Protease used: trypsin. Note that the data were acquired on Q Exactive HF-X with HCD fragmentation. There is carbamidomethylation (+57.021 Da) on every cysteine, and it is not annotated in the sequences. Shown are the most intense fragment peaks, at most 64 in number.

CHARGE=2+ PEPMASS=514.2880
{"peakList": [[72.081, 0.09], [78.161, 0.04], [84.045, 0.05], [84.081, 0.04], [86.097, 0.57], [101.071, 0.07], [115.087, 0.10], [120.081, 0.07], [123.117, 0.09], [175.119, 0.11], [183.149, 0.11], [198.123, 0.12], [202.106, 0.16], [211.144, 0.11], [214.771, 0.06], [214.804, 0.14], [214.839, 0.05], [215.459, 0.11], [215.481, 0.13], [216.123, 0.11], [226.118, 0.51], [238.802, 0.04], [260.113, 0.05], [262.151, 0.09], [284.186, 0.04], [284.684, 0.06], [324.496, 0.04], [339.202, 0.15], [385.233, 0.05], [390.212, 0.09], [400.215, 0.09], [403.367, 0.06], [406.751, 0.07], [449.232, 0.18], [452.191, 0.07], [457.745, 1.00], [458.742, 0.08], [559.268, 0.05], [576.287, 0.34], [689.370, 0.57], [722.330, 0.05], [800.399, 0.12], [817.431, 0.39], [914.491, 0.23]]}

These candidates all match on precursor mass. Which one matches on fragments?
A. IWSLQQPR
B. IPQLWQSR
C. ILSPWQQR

B, i.e. IPQLWQSR. Matching b and y ions: 3 for A, 10 for B and 3 for C.

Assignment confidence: 0.99
Annotation: y1 at 175.119, y2 at 262.151, y3 at 390.212, y4 at 576.287, y5 at 689.370, y6 at 817.431, y7 at 914.491, y7++ at 457.745, b2 at 211.144, b3 at 339.202, y6-NH3 at 800.399, y6-H2O++ at 400.215, y7-NH3++ at 449.232, a2 at 183.149, internal PQ-CO at 198.123, internal PQ at 226.118, imm Q-NH3 at 84.045, imm L/I at 86.097, imm Q at 101.071